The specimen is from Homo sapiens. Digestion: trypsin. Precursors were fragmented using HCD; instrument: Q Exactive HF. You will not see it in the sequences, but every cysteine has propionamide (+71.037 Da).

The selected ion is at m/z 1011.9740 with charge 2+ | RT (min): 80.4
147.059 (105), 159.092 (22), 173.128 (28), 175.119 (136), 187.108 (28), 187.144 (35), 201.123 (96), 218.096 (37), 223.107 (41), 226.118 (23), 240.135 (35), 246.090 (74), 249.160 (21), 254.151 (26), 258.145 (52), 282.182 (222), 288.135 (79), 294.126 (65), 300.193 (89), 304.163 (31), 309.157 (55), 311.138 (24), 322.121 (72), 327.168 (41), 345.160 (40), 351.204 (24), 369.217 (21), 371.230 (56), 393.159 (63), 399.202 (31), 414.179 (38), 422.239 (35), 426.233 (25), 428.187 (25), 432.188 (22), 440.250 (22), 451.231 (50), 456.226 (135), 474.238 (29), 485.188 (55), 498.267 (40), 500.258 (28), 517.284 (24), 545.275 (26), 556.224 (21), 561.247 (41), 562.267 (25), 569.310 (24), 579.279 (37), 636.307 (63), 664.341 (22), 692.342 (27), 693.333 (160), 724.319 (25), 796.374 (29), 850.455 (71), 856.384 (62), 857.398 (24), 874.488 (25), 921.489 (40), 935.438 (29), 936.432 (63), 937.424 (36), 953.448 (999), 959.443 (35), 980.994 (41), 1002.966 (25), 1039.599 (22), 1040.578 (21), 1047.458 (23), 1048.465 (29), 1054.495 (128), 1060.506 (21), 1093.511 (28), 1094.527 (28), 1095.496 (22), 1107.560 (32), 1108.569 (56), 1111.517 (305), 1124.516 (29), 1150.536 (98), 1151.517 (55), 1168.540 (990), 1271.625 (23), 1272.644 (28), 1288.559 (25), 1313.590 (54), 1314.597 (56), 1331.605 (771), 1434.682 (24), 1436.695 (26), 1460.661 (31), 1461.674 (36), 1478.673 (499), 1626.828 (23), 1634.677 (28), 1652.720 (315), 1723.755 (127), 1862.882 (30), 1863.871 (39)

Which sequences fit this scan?
LSVACFYGGTPYGGQFER (prob. 99%)

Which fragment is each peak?
175.119 -> y(1) | 304.163 -> y(2) | 451.231 -> y(3) | 636.307 -> y(5) | 693.333 -> y(6) | 856.384 -> y(7) | 953.448 -> y(8) | 1054.495 -> y(9) | 1111.517 -> y(10) | 1168.540 -> y(11) | 1331.605 -> y(12) | 1478.673 -> y(13) | 1652.720 -> y(14) | 1723.755 -> y(15) | 201.123 -> b(2) | 300.193 -> b(3) | 371.230 -> b(4) | 545.275 -> b(5) | 692.342 -> b(6) | 562.267 -> y(4)-NH3 | 935.438 -> y(8)-H2O | 936.432 -> y(8)-NH3 | 1093.511 -> y(10)-H2O | 1150.536 -> y(11)-H2O | 1151.517 -> y(11)-NH3 | 1313.590 -> y(12)-H2O | 1460.661 -> y(13)-H2O | 282.182 -> b(3)-H2O | 173.128 -> a(2) | 517.284 -> a(5) | 1002.966 -> precursor-H2O++ | 187.108 -> SV internal | 218.096 -> AC-CO internal | 240.135 -> SVA-H2O internal | 246.090 -> AC internal | 258.145 -> SVA internal | 294.126 -> CF-CO internal | 311.138 -> FY internal | 322.121 -> CF internal | 345.160 -> VAC internal | 393.159 -> ACF internal | 432.188 -> SVAC internal | 485.188 -> CFY internal | 556.224 -> ACFY internal | 1314.597 -> y(12)-H2O isotope | 1461.674 -> y(13)-H2O isotope

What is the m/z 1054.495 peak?
The annotation at m/z 1054.495 is y(9), which stands for the last 9 residues (TPYGGQFER), charge 1+.

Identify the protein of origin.
Nucleolar RNA helicase 2 (DDX21, Q9NR30), residues 287 to 304.

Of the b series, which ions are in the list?
b2, b3, b4, b5 and b6.